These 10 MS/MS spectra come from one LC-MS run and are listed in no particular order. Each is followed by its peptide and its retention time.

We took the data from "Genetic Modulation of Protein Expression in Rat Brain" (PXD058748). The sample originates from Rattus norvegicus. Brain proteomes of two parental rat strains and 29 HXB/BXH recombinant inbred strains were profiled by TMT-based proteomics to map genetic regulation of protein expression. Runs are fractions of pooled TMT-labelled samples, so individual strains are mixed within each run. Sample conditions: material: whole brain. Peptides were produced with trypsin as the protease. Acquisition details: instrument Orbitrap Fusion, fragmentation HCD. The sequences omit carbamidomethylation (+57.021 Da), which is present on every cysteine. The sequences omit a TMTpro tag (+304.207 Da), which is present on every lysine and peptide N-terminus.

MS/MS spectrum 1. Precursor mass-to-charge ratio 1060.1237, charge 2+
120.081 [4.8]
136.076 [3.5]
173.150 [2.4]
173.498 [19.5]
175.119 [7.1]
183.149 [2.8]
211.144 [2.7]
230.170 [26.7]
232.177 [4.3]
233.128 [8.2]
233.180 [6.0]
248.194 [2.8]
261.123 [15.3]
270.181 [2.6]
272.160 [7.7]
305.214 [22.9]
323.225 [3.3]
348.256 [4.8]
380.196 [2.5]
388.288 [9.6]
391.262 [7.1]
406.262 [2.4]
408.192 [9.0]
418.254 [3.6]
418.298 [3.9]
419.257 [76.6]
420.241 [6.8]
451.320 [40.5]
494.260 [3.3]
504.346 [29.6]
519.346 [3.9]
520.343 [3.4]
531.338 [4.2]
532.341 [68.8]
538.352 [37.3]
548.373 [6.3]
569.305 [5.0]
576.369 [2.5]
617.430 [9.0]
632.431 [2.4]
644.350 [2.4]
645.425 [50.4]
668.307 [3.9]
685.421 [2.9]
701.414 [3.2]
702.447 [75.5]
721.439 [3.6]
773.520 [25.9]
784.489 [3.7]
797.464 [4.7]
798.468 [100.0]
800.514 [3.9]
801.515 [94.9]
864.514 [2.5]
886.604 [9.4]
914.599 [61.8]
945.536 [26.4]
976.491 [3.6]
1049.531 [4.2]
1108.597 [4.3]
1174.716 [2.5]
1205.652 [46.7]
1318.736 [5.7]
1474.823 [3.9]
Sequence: NIIGVIPYFPYSK, very high
Fragment matches: y4 = 798.468 | b5 = 801.515 | b1 = 419.257 | b4 = 702.447 | b2 = 532.341 | b6 = 914.599 | b3 = 645.425 | y7 = 1205.652 | y1 = 451.320 | y2 = 538.352 | a2 = 504.346 | y5 = 945.536 | a5 = 773.520 | whole tag = 305.214 | int. PY = 261.123 | a6 = 886.604 | a3 = 617.430 | int. PYF = 408.192 | int. PY-CO = 233.128 | a1 = 391.262 | y8 = 1318.736 | imm(F) = 120.081 | y6 = 1108.597 | y10 = 1474.823 | int. PYFPY = 668.307 | b5-NH3 = 784.489 | imm(Y) = 136.076 | y2-H2O = 520.343 | y3 = 701.414 | b4-NH3 = 685.421 | int. IP-CO = 183.149 | int. IP = 211.144 | int. IGV = 270.181 | b8 = 1174.716
tR = 94.2 min

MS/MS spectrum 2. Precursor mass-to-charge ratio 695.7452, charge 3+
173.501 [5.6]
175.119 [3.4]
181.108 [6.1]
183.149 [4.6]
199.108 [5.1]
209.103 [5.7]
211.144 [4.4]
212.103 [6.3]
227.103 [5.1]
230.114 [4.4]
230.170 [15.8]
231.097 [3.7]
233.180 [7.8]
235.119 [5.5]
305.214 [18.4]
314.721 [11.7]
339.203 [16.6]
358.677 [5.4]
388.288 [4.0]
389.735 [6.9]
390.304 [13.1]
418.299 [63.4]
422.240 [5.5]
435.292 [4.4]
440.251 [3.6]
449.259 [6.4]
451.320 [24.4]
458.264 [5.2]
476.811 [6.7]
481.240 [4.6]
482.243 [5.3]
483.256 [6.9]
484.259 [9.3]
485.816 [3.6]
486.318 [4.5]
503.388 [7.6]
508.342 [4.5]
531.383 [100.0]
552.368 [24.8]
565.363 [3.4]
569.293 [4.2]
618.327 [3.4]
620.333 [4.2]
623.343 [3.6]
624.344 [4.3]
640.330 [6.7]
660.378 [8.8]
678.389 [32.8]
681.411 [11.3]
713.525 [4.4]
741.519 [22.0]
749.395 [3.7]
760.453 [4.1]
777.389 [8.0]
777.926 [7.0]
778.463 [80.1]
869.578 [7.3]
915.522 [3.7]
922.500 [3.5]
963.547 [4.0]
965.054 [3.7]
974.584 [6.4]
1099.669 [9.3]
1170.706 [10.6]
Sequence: LIPLQTEAHPETK, very high
Fragment matches: b2 = 531.383 | y4 = 778.463 | b1 = 418.299 | y2 = 552.368 | y1 = 451.320 | b4 = 741.519 | whole tag = 305.214 | int. PLQ = 339.203 | a1 = 390.304 | y3 = 681.411 | b8 = 1170.706 | b7 = 1099.669 | a2 = 503.388 | b5 = 869.578 | y11++ = 777.926 | y4++ = 389.735 | int. PLQTEA = 640.330 | y5-H2O++ = 449.259 | int. QT-H2O = 212.103 | int. AH-CO = 181.108 | int. AH = 209.103 | int. HP = 235.119 | y5++ = 458.264 | int. PE-CO = 199.108 | int. PE = 227.103 | int. IP-CO = 183.149 | int. QT = 230.114 | a4 = 713.525 | int. IP = 211.144 | int. PLQTE = 569.293 | y4-H2O = 760.453 | y5 = 915.522 | int. TE = 231.097 | int. PLQT = 440.251
tR = 52.6 min

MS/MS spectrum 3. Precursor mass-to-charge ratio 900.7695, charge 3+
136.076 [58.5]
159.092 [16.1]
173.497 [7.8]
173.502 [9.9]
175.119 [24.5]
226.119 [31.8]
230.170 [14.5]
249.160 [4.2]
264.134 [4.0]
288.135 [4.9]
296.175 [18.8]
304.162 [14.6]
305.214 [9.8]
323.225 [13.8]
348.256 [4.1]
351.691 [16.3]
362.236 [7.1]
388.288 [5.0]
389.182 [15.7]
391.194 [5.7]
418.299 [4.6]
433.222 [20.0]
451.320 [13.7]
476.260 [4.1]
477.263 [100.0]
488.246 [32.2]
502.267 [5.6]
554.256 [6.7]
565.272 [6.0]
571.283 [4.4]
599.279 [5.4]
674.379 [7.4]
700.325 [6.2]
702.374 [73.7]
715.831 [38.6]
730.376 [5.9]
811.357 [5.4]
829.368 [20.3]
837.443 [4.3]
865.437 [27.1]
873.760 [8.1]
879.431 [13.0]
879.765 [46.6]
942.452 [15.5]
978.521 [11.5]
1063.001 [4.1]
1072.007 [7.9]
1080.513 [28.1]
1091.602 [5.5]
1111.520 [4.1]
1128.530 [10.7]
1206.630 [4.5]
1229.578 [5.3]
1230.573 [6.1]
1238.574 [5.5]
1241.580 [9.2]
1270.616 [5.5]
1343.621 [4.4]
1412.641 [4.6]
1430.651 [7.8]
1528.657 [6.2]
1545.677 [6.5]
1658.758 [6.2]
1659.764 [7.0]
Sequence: GDPQYLLDSNTWIEEM[Oxidation]PSER, high
Fragment matches: b2 = 477.263 | b4 = 702.374 | imm(Y) = 136.076 | y4 = 488.246 | int. PQ = 226.119 | b5 = 865.437 | y1 = 175.119 | y7-CH4SO = 829.368 | imm(W) = 159.092 | int. PQY = 389.182 | y8-CH4SO = 942.452 | y2 = 304.162 | parent-CH4SO+++ = 879.431 | b6 = 978.521 | y9-CH4SO = 1128.530 | whole tag = 305.214 | y12-CH4SO = 1430.651 | a4 = 674.379 | b1 = 362.236 | y14-CH4SO 13C = 1659.764 | y13-CH4SO = 1545.677 | y6-CH4SO = 700.325 | y14-CH4SO = 1658.758 | y10-CH4SO 13C = 1230.573 | int. PQYLLD = 730.376 | y3 = 391.194 | int. PQYL = 502.267 | b7 = 1091.602 | y10-CH4SO = 1229.578 | int. TW = 288.135 | b8 = 1206.630 | y5-CH4SO = 571.283 | y11-CH4SO = 1343.621 | a5 = 837.443
tR = 67.6 min

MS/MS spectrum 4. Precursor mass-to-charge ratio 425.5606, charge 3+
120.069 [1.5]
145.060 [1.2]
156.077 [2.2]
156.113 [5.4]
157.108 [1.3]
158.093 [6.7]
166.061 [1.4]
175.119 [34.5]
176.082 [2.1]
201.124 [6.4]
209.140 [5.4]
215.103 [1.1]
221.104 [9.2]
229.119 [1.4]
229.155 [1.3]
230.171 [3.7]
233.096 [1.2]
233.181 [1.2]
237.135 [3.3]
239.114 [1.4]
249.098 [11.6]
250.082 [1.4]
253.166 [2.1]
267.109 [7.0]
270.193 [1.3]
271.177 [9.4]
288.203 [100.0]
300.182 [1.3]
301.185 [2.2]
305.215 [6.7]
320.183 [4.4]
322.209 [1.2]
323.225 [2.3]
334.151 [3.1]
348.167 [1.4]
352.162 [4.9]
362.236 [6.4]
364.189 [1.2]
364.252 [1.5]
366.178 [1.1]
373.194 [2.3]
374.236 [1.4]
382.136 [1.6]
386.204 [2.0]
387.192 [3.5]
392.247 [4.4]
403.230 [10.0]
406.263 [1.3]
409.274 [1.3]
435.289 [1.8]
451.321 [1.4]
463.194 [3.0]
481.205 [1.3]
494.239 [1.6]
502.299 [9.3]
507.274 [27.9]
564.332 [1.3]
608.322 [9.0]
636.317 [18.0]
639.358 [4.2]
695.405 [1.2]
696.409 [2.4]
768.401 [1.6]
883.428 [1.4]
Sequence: SDEHVDIR, very high
Fragment matches: y2 = 288.203 | y1 = 175.119 | b2 = 507.274 | b3 = 636.317 | int. EH-H2O = 249.098 | y3 = 403.230 | y2-NH3 = 271.177 | y4 = 502.299 | a3 = 608.322 | int. EH = 267.109 | whole tag = 305.215 | y1-NH3 = 158.093 | int. DI-CO = 201.124 | int. HV-CO = 209.140 | int. HVD = 352.162 | y5++ = 320.183 | b1 = 392.247 | y5 = 639.358 | b4++ = 387.192 | int. HV = 237.135 | y3-NH3 = 386.204 | y6 = 768.401 | int. DEH = 382.136 | b6++ = 494.239 | a1 = 364.252 | int. DI = 229.119 | y7 = 883.428 | int. EHV-H2O = 348.167 | int. EH-CO = 239.114 | y1-H2O = 157.108 | int. DEHV = 481.205 | y2-H2O = 270.193 | int. VD = 215.103 | int. EHV = 366.178
tR = 14.7 min

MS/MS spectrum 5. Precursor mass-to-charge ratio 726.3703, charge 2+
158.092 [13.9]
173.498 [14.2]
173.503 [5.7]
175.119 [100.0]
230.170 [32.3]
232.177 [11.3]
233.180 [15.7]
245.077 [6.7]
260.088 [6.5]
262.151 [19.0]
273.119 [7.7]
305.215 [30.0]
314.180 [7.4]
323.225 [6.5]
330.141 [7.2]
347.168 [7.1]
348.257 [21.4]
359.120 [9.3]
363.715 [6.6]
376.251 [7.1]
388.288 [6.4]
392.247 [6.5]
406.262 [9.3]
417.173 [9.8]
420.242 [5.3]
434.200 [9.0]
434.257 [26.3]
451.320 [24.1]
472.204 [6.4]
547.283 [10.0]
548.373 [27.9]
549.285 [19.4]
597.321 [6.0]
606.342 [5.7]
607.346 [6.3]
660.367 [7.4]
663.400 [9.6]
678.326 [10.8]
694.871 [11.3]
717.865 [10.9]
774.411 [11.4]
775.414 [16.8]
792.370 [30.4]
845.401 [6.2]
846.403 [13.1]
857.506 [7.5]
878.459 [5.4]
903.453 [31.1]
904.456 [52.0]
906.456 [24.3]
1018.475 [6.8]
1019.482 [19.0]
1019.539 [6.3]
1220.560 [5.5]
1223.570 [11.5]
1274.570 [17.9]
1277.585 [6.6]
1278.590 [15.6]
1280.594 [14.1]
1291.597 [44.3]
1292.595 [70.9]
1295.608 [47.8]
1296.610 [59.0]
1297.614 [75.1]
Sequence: EDENILSGDR, very high
Fragment matches: y1 = 175.119 | y8 = 903.453 | b4 = 792.370 | whole tag = 305.215 | b1 = 434.257 | b2 = 549.285 | y1-NH3 = 158.092 | y7 = 774.411 | b3 = 678.326 | y5 = 547.283 | y4-NH3 = 417.173 | a1 = 406.262 | int. DEN = 359.120 | y4 = 434.200 | y2-NH3 = 273.119 | y6 = 660.367 | y3-NH3 = 330.141 | y3 = 347.168 | y9 = 1018.475 | int. SGD = 260.088 | int. DENI = 472.204
tR = 27.7 min

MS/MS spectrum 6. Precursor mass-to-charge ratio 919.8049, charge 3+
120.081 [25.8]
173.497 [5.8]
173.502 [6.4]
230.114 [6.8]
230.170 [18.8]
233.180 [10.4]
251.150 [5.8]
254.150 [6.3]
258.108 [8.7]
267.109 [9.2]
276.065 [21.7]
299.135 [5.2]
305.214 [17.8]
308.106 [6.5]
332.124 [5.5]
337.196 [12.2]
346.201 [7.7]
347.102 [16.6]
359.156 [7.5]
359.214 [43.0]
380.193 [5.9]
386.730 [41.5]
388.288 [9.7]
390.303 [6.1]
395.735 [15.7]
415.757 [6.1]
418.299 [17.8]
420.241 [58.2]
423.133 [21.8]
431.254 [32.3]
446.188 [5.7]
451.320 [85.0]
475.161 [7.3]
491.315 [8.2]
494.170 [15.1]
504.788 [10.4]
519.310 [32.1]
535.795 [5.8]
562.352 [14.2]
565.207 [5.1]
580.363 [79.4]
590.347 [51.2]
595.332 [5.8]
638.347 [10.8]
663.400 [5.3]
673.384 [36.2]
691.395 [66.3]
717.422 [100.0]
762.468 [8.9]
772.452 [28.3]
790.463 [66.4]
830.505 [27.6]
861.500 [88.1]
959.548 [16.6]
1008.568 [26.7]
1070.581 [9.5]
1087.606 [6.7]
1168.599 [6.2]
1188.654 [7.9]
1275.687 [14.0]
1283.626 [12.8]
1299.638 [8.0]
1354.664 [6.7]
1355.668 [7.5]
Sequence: DVATVAFCDAQSTQEIHEK, very high
Fragment matches: y3 = 717.422 | b6 = 861.500 | y1 = 451.320 | y2 = 580.363 | b5 = 790.463 | b4 = 691.395 | b1 = 420.241 | b3 = 590.347 | y3++ = 359.214 | b4-H2O = 673.384 | b2 = 519.310 | b5-H2O = 772.452 | y4 = 830.505 | b7 = 1008.568 | imm(F) = 120.081 | int. FCD = 423.133 | int. CD = 276.065 | whole tag = 305.214 | y5 = 959.548 | int. CDA = 347.102 | int. AFCD = 494.170 | a3 = 562.352 | y8 = 1275.687 | b9 = 1283.626 | y8++ = 638.347 | y6-NH3 = 1070.581 | int. HE = 267.109 | a5 = 762.468 | int. QE = 258.108 | a2 = 491.315 | y7 = 1188.654 | b10 13C = 1355.668 | int. TQE = 359.156 | int. CDAQ = 475.161 | int. TQ = 230.114 | b10 = 1354.664 | y6 = 1087.606 | int. FC = 308.106 | b8 = 1168.599 | y4++ = 415.757 | int. EIH = 380.193 | int. IH = 251.150 | y6-NH3++ = 535.795 | int. STQE = 446.188 | a4 = 663.400
tR = 54.7 min

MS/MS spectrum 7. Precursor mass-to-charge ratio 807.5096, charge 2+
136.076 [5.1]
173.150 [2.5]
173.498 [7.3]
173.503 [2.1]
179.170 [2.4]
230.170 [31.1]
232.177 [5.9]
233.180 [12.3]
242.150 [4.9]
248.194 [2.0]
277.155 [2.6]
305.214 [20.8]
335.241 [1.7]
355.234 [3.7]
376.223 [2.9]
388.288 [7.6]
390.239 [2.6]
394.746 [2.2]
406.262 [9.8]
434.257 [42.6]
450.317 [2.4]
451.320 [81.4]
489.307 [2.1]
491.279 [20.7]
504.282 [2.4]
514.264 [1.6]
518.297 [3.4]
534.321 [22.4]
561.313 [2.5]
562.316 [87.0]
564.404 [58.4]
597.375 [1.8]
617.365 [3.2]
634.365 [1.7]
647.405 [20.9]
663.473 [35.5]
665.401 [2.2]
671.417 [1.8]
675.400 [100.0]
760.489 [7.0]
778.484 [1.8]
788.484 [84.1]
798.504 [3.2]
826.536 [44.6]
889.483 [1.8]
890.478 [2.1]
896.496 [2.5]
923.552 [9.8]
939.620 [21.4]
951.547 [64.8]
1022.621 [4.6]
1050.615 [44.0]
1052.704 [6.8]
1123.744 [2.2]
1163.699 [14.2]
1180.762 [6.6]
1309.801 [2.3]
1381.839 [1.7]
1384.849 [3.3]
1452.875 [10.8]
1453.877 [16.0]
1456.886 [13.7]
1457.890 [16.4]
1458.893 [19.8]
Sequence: EGAIIYVIK, very high
Fragment matches: b4 = 675.400 | b3 = 562.316 | b5 = 788.484 | y1 = 451.320 | b6 = 951.547 | y2 = 564.404 | y4 = 826.536 | b7 = 1050.615 | b1 = 434.257 | y3 = 663.473 | a3 = 534.321 | y5 = 939.620 | a4 = 647.405 | whole tag = 305.214 | b2 = 491.279 | b8 = 1163.699 | a1 = 406.262 | a6 = 923.552 | a5 = 760.489 | y6 = 1052.704 | y8 = 1180.762 | imm(Y) = 136.076 | int. GAI = 242.150 | a7 = 1022.621 | int. GAII = 355.234 | parent-H2O++ = 798.504 | int. IYV = 376.223 | int. IY = 277.155 | int. IIY = 390.239 | y7 = 1123.744 | int. IIYV = 489.307
tR = 77.1 min

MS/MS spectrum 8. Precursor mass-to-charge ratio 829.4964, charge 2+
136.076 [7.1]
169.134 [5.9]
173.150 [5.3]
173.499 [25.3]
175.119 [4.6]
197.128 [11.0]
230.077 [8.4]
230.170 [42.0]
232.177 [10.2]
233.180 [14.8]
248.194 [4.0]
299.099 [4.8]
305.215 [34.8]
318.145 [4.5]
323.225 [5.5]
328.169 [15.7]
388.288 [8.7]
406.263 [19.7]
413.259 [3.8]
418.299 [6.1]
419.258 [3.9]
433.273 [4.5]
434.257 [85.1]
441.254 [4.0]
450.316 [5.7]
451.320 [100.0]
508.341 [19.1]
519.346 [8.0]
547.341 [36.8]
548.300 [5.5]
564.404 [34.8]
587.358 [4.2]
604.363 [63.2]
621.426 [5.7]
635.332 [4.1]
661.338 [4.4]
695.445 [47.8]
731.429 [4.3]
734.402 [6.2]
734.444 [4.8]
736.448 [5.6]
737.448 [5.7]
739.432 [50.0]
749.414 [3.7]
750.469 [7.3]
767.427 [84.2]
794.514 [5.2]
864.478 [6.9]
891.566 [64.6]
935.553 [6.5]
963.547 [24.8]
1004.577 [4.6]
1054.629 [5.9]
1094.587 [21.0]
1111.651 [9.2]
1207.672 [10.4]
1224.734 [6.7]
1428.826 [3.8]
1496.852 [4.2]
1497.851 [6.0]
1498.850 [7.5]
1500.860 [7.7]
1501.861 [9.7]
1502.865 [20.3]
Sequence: EIGYPVMIK, very high
Fragment matches: y1 = 451.320 | b1 = 434.257 | b4 = 767.427 | y5 = 891.566 | b3 = 604.363 | a4 = 739.432 | y3 = 695.445 | b2 = 547.341 | y2 = 564.404 | whole tag = 305.215 | b6 = 963.547 | b7 = 1094.587 | a1 = 406.263 | int. PVM = 328.169 | int. PV = 197.128 | b8 = 1207.672 | y7 = 1111.651 | a2 = 519.346 | imm(Y) = 136.076 | b5 = 864.478 | y8 = 1224.734 | a6 = 935.553 | y6 = 1054.629 | int. PV-CO = 169.134 | y4 = 794.514 | int. GYP = 318.145 | int. PVMI = 441.254 | b4-H2O = 749.414
tR = 70.3 min

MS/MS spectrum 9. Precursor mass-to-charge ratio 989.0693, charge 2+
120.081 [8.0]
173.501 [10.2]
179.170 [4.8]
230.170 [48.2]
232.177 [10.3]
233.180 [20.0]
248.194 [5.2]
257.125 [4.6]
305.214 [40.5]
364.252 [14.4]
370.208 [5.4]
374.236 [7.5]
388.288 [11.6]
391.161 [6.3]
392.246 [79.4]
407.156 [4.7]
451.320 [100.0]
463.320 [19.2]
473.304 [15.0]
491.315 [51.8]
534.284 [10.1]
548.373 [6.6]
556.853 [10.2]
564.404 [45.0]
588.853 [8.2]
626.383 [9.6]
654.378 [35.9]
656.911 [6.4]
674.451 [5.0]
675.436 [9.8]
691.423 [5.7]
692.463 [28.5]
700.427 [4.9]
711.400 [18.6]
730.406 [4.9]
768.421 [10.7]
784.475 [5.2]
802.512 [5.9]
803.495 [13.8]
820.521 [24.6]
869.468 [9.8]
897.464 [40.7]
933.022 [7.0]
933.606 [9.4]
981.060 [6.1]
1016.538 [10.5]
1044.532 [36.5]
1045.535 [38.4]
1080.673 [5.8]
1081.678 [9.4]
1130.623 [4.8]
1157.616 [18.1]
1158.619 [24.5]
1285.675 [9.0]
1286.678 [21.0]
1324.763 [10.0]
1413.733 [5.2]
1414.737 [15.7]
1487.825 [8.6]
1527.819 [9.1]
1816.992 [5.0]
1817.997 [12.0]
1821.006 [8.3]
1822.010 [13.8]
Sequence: SVYGGEFIQQLK, very high
Fragment matches: y1 = 451.320 | b1 = 392.246 | b2 = 491.315 | y2 = 564.404 | b6 = 897.464 | whole tag = 305.214 | b7 13C = 1045.535 | b7 = 1044.532 | b3 = 654.378 | y3 = 692.463 | y4 = 820.521 | b8 13C = 1158.619 | a2 = 463.320 | b4 = 711.400 | b8 = 1157.616 | b2-H2O = 473.304 | a1 = 364.252 | y4-NH3 = 803.495 | b5 = 768.421 | a7 = 1016.538 | a6 = 869.468 | y3-NH3 = 675.436 | a3 = 626.383 | y5 = 933.606 | b9 = 1285.675 | imm(F) = 120.081 | int. GGEF = 391.161 | y4-H2O = 802.512 | y6 = 1080.673 | int. IQQ = 370.208 | b10 = 1413.733 | y3-H2O = 674.451 | int. YGGE = 407.156 | int. QQ = 257.125
tR = 74.5 min

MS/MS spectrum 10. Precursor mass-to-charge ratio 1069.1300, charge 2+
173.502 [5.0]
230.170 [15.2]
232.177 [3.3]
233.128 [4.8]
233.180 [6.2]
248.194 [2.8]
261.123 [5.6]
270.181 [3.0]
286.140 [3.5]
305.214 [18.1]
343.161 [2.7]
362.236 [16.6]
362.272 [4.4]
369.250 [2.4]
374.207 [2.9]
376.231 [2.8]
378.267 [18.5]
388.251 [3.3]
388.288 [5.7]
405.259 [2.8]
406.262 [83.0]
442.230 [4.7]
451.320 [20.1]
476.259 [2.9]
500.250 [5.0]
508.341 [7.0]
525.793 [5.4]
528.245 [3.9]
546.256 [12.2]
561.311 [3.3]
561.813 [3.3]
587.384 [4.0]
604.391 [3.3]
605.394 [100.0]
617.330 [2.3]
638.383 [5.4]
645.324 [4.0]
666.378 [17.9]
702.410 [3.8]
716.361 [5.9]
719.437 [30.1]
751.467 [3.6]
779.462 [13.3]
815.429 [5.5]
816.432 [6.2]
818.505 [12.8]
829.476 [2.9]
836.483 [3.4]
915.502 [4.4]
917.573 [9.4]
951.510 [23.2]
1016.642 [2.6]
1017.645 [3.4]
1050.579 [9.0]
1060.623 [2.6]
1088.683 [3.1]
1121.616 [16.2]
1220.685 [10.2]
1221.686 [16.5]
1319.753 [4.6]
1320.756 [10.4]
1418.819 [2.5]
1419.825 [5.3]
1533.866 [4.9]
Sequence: TPYLGDVAVVVNPGK, very high
Fragment matches: y3 = 605.394 | b1 = 406.262 | y4 = 719.437 | b6 = 951.510 | y1 = 451.320 | a1 = 378.267 | whole tag = 305.214 | b3 = 666.378 | b8 = 1121.616 | b4 = 779.462 | y5 = 818.505 | int. PYLGD = 546.256 | b9 = 1220.685 | y6 = 917.573 | b7 = 1050.579 | y2 = 508.341 | int. PY = 261.123 | a3 = 638.383 | int. PY-CO = 233.128 | b10 = 1319.753 | y3-H2O = 587.384 | int. PYLGDV = 645.324 | y4-NH3 = 702.410 | a4 = 751.467 | int. LGD = 286.140 | b5 = 836.483 | int. VAV = 270.181 | int. PYL = 374.207 | int. GDVA = 343.161 | parent-NH3++ = 1060.623 | y7 = 1016.642 | b11 = 1418.819 | int. VAVV = 369.250
tR = 81.5 min